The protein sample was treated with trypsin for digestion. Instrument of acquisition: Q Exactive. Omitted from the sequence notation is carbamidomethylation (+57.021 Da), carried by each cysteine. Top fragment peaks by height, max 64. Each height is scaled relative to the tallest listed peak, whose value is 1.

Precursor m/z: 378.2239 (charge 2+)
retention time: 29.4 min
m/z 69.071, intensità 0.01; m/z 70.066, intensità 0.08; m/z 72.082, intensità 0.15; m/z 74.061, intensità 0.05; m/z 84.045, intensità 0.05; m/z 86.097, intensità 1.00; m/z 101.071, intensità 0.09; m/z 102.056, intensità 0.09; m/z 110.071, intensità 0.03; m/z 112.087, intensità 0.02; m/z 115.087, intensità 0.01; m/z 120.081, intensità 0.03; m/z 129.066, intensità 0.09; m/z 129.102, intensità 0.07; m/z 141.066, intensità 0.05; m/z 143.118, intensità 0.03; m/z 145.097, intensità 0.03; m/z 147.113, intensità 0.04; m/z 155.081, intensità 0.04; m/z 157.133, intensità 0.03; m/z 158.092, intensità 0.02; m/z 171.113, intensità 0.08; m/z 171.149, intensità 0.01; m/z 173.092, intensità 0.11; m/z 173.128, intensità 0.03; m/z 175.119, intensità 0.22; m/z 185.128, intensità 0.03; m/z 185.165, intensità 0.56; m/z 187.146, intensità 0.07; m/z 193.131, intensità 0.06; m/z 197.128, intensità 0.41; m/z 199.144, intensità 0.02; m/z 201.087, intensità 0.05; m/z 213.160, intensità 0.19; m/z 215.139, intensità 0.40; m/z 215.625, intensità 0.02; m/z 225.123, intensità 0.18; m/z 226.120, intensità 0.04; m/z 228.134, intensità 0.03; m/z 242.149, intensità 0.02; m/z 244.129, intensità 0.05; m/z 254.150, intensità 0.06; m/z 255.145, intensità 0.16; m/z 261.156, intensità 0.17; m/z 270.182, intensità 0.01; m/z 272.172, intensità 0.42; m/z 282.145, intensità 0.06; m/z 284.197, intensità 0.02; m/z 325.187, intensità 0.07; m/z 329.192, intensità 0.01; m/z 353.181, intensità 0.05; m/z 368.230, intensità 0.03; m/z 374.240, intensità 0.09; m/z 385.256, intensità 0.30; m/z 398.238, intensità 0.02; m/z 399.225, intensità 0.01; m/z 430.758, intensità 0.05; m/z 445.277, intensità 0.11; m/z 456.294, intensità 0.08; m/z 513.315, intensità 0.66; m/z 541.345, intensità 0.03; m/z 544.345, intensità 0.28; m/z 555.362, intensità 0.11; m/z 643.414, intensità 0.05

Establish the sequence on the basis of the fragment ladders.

Precursor at m/z 378.2239 and 2+, hence neutral mass 754.433 Da.

y ladder as read from the C-terminus, with water plus a proton (19.018) as the base:
y1 175.119: +156.101 = R
y2 272.172: +97.053 = P
y3 385.256: +113.084 = L/I
y4 456.294: +71.038 = A
y5 513.315: +57.021 = G
From: last y ion; to: whole peptide (MH+); difference: 242.13 = a gap (could be E + L/I, or K + N, in either order)

These singly charged ions give only part of the sequence: <242.13>GALPR. Each L may be isoleucine.

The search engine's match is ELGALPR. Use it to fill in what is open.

242.13 = EL (calculated 242.127)
Total: 754.434 Da calculated, 754.433 Da from the precursor.

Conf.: 99%
Peak annotations: y1 at 175.119, y2 at 272.172, y3 at 385.256, y4 at 456.294, y5 at 513.315, y1-NH3 at 158.092, y2-NH3 at 255.145, y3-NH3 at 368.230, b2-H2O at 225.123, b3-H2O at 282.145, b4-H2O at 353.181, a1 at 102.056, a2 at 215.139, int(GA-CO) at 101.071, int(GA) at 129.066, int(LG-CO) at 143.118, int(AL-CO) at 157.133, int(LG) at 171.113, int(AL) at 185.128, int(LGA) at 242.149, imm P at 70.066, imm E-H2O at 84.045, imm L/I at 86.097, imm R-NH3 at 112.087